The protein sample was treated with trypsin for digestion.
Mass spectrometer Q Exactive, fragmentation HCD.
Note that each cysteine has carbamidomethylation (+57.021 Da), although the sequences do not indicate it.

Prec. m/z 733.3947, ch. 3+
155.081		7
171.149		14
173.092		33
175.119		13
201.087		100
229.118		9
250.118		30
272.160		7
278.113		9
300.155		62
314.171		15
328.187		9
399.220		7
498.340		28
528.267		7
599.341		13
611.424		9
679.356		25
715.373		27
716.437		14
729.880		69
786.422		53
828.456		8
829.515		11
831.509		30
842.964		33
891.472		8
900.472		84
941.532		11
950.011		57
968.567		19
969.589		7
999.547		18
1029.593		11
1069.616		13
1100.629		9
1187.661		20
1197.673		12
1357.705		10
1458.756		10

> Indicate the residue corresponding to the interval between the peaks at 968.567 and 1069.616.
A residue mass of 101.048, that of threonine (T), matches the observed gap of 101.049.

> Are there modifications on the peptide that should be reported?
Modifications to report: none.

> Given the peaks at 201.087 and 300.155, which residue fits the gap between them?
It works out to 99.068, which fits valine (V) (residue mass 99.068).

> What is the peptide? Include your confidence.
AEVVDLLTCGATHGYLPLLR - confident

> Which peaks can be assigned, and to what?
a2 173.092, y1 175.119, b2 201.087, int EV 229.118, a3 272.160, b3 300.155, int VVD 314.171, int EVV 328.187, b4 399.220, y4 498.340, y11²⁺ 599.341, y5 611.424, y12²⁺ 679.356, y13²⁺ 729.880, y14²⁺ 786.422, y7 831.509, y15²⁺ 842.964, y16-H2O²⁺ 891.472, y16²⁺ 900.472, y17²⁺ 950.011, y8 968.567, y18²⁺ 999.547, y9 1069.616, y11 1197.673, y12 1357.705, y13 1458.756

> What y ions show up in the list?
y1, y4, y5, y7, y8, y9, y11, y12, y13, y14, y15, y16, y17 and y18.

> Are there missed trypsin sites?
Missed sites: 0.